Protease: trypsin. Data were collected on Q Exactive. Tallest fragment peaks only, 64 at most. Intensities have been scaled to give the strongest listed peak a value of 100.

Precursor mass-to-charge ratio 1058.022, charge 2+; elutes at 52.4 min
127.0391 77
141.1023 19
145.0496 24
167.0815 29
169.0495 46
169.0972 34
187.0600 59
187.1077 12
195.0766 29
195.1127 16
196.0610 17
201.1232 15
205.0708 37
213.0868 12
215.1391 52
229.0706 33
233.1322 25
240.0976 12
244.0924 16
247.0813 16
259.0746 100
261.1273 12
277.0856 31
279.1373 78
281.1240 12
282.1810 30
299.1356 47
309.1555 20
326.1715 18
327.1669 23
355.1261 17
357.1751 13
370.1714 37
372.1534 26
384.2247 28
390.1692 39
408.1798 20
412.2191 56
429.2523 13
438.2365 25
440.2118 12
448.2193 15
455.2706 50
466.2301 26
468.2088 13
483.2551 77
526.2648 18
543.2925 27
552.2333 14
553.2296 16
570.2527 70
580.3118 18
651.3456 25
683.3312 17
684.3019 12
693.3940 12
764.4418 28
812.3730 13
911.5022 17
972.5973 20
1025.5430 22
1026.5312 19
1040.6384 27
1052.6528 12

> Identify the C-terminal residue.
L/I = leucine or isoleucine.

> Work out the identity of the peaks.
279.1373,y2
408.1798,y3
169.0972,b2
370.1714,b4
483.2551,b5
580.3118,b6
651.3456,b7
911.5022,b9
1025.5430,b10
215.1391,y2-CH4SO
261.1273,y2-H2O
390.1692,y3-H2O
466.2301,b5-NH3
141.1023,a2
281.1240,internal PSN-H2O
282.1810,internal LPA
299.1356,internal PSN
309.1555,internal PTQ-H2O
327.1669,internal PTQ
357.1751,internal QDI
372.1534,internal QQD
412.2191,internal PSNL
429.2523,internal PAIF
543.2925,internal PAIFN
570.2527,internal PTQQD
683.3312,internal PTQQDI

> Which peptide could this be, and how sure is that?
APSNLPAIFNPTQQDIEM[Oxidation]L
Match probability: 0.99

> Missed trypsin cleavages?
No.